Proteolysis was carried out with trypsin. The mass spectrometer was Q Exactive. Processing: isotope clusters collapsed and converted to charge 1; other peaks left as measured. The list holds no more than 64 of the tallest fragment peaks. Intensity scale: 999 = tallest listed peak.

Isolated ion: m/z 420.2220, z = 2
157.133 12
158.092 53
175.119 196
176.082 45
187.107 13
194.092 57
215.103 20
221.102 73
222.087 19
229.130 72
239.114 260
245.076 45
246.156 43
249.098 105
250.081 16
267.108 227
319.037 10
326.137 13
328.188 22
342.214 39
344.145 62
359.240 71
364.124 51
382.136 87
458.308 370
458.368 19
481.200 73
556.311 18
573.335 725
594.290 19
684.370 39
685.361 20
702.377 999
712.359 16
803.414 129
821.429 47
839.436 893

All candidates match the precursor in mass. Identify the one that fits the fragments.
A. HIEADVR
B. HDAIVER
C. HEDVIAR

Answer: C, HEDVIAR.

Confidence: 99%
Peak labels:
158.092  y1-NH3
175.119  y1
187.107  int(DV-CO)
215.103  int(DV)
229.130  y2-NH3
239.114  a2
245.076  int(ED)
246.156  y2
249.098  b2-H2O
267.108  b2
326.137  int(EDV-H2O)
328.188  int(DVI)
342.214  y3-NH3
344.145  int(EDV)
359.240  y3
364.124  b3-H2O
382.136  b3
458.308  y4
481.200  b4
556.311  y5-NH3
573.335  y5
594.290  b5
684.370  y6-H2O
702.377  y6
839.436  parent